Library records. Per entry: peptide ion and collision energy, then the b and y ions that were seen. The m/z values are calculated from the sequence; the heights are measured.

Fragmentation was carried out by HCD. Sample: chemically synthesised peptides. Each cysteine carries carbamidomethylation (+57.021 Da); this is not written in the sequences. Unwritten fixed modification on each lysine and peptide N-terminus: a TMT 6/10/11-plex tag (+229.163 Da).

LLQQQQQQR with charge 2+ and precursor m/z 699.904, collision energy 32
1056.554  100 [y8]
175.119  95 [y1]
343.254  92 [b1]
943.470  58 [y7]
584.397  55 [b3]
456.338  50 [b2]
712.456  38 [b4]
968.573  37 [b6]
815.412  34 [y6]
840.514  30 [b5]
1096.631  28 [b7]
559.295  22 [y4]
1224.690  19 [b8]
687.353  17 [y5]
431.236  10 [y3]

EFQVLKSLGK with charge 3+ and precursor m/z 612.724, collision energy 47
634.340  100 [b3]
359.213  99 [b1]
433.297  61 [y2]
633.413  50 [y4]
506.281  48 [b2]
733.408  47 [b4]
376.276  27 [y1]
546.381  24 [y3]
846.492  21 [b5]
602.379  13 [b6^2]
495.839  9 [y5^2]
552.381  8 [y6^2]
645.895  8 [b7^2]
739.479  7 [y9^2]
990.671  6 [y5]
601.915  5 [y7^2]
1103.755  4 [y6]
665.945  3 [y8^2]

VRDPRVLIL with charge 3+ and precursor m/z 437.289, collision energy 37
300.687  100 [b3^2]
710.492  45 [y6]
600.367  24 [b3]
243.174  19 [b2^2]
132.102  15 [y1]
427.264  8 [b5^2]
533.340  8 [b7^2]
329.239  5 [b1]
476.798  5 [b6^2]
245.186  4 [y2]
349.213  2 [b4^2]
485.340  2 [b2]